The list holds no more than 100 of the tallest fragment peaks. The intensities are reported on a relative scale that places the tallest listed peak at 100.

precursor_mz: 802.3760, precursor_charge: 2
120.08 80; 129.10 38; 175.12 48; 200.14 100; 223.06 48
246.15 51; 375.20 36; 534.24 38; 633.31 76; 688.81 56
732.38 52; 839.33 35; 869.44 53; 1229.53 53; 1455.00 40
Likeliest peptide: NLFAC(cam)EHVVNNMR, 99%
PTMs: carbamidomethylation on C5
Theoretical neutral mass: 1602.7395 Da
Precursor error: -1.3 ppm
Share of listed intensity explained: 74%
Backbone bonds with an ion: 7 of 12
Protein's organism: Streptococcus pneumoniae
Fragment assignments: 175.12 (y1), 534.24 (y4), 633.31 (y5), 732.38 (y6), 869.44 (y7), 1229.53 (y10), 688.81 (y11++), 375.20 (b3), 200.14 (a2), 120.08 (immonium F)

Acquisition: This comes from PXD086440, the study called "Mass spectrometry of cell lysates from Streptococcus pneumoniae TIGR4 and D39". The study's record names Streptococcus pneumoniae TIGR4 and Streptococcus pneumoniae D39. The sample: strain: TIGR4; genotype: wild type; material: cell lysate; extract: size-exclusion fractions 4-5, >10 kDa, SDS-PAGE band. The peptides result from digestion with trypsin. Note that the instrument was Q Exactive HF.